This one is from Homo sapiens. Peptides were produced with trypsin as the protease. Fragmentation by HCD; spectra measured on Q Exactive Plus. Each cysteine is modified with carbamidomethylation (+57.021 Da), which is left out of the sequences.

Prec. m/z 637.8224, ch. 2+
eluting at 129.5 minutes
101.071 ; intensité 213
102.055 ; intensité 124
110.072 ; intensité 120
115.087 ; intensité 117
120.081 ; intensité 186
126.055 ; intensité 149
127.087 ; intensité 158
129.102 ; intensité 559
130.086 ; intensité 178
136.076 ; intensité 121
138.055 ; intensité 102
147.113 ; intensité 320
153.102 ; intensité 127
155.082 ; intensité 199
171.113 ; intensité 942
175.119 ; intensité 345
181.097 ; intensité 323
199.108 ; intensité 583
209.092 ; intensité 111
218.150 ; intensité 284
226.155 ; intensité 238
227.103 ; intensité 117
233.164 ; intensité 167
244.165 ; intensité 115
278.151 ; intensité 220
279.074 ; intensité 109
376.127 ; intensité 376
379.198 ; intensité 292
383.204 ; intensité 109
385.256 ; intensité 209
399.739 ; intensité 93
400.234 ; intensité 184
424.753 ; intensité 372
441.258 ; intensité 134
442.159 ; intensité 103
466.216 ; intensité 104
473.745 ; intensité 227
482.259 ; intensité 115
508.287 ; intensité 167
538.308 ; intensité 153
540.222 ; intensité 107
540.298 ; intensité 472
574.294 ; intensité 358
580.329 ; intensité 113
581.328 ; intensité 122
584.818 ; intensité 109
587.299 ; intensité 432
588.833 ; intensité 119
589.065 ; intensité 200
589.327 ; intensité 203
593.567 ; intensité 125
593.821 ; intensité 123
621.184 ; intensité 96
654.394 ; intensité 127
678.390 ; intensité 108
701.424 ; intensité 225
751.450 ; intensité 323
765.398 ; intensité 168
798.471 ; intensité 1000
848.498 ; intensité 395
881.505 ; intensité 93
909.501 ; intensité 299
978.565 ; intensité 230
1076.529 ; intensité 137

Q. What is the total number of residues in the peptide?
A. 12 residues in total.

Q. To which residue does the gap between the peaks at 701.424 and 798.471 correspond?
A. For a gap of 97.047, the match is proline (P), with residue mass 97.053.

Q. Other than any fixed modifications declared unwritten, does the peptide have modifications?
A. Yes - phosphorylation on T4.

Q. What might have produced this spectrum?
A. TPPT(ph)PPSSIVAK
Estimated probability: 0.99

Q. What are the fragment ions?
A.
- 798.471: y8
- 171.113: a2
- 199.108: b2
- 129.102: y1-H2O
- 587.299: y11 2+
- 376.127: internal PPT(ph)
- 181.097: b2-H2O
- 147.113: y1
- 379.198: b4-H3PO4
- 218.150: y2
- 978.565: y10-H3PO4
- 701.424: y7
- 278.151: b3-H2O
- 130.086: y1-NH3
- 538.308: y11-H3PO4 2+
- 1076.529: y10
- 441.258: y9-H3PO4 2+
- 581.328: internal PPSSIV
- 588.833: precursor-H3PO4 2+
- 482.259: internal PPSSI
- 881.505: y9-H3PO4
- 399.739: y8 2+

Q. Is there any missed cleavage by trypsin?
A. No.

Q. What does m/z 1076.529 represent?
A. Peak m/z 1076.529 -> y10: the last 10 residues (PTPPSSIVAK), charge 1+.

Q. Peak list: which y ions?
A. y1, y2, y7, y8, y10 and y11.

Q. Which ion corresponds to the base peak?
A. Identity of m/z 798.471: y8 - the last 8 residues (PPSSIVAK), charge 1+.